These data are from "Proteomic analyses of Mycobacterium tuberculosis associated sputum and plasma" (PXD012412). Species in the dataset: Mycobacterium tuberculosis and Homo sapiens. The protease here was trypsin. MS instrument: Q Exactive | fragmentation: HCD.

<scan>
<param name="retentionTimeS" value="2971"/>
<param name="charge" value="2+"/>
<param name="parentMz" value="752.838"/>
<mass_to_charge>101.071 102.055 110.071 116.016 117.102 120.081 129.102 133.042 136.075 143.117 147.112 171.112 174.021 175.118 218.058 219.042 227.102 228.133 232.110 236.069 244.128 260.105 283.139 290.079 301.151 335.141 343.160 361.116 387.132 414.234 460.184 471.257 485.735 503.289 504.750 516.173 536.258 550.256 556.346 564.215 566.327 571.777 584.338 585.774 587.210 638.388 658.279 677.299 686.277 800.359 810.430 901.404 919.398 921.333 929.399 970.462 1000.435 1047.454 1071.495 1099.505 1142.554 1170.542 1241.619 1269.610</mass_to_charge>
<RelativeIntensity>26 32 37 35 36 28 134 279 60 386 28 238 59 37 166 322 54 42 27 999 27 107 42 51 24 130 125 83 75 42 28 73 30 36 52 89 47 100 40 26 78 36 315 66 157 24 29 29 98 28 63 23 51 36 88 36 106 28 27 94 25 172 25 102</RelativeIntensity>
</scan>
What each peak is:
* 236.07 = y2 +C[Carbamidomethyl]G
* 921.33 = y8
* 171.11 = b2 +AV
* 228.13 = b3 +G
* 343.16 = b4 +D
* 471.26 = b5 +K
* 584.34 = b6 +L
* 810.43 = b8 +PE
* 970.46 = b9 +C[Carbamidomethyl]
* 485.74 = b9^2
* 1099.51 = b10 +E
* 550.26 = b10^2
* 1170.54 = b11 +A
* 585.77 = b11^2
* 1269.61 = b12 +V
* 218.06 = y2-18
* 566.33 = b6-18
* 143.12 = a2
* 556.35 = a6
* 1142.55 = a11
* 1241.62 = a12
* 227.10 = int PE
* 232.11 = int VC[Carbamidomethyl]-28
* 244.13 = int DK
* 260.11 = int VC[Carbamidomethyl]
* 290.08 = int EC[Carbamidomethyl]
* 301.15 = int GDK
* 361.12 = int C[Carbamidomethyl]EA
* 387.13 = int PEC[Carbamidomethyl]
* 414.23 = int GDKL
* 460.18 = int C[Carbamidomethyl]EAV
* 516.17 = int PEC[Carbamidomethyl]E
* 587.21 = int PEC[Carbamidomethyl]EA
* 686.28 = int PEC[Carbamidomethyl]EAV
* 102.06 = E immonium
* 133.04 = C(cam) immonium
Candidate peptides:
1) AVGDKLPEC[Carbamidomethyl]EAVC[Carbamidomethyl]G | secure
Elemental formula: C61H101N17O23S2
Monoisotopic mass: 1503.6698 Da
Share of listed intensity explained: 73%
Bond coverage: 10 of 13
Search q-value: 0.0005
Peptide ends: one end was not made by the enzyme